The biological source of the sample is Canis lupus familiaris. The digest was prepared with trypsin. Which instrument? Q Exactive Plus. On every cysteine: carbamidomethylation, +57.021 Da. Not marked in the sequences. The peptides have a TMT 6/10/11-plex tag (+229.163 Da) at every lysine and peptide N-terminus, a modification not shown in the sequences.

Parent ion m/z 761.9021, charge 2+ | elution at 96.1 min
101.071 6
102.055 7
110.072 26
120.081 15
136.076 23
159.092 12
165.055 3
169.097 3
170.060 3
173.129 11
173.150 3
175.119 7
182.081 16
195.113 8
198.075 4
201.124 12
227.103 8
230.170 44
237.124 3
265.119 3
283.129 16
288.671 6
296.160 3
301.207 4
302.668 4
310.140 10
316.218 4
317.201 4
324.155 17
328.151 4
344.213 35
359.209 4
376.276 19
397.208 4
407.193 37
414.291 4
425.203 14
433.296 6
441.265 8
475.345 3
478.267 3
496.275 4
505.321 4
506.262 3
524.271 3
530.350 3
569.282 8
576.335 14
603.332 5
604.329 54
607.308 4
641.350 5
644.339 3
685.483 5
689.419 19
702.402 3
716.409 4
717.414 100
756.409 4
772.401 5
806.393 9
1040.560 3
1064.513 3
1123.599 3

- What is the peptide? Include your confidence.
  NPYLPPETVTY (99%)

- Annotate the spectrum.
  717.414: b4
604.329: b3
230.170: cleaved tag
344.213: b1
136.076: immonium Y
689.419: a4
324.155: internal PPE
182.081: y1
283.129: y2
576.335: a3
425.203: internal PPET
201.124: internal TV
173.129: internal TV-CO
310.140: internal PET-H2O
806.393: y7
441.265: b2
195.113: internal PP
227.103: internal PE
102.055: immonium E
328.151: internal PET
316.218: a1
1123.599: b8-H2O
1040.560: b7
524.271: internal PPETV
265.119: y2-H2O

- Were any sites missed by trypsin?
  No missed sites.

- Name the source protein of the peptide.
  Apolipoprotein D (APOD, A0A8C0PCD2), residues 190 to 200; it is shared, with other genes numbering 1.

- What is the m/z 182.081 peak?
  Assignment for m/z 182.081: y1, i.e. the last residue (Y), charge 1+.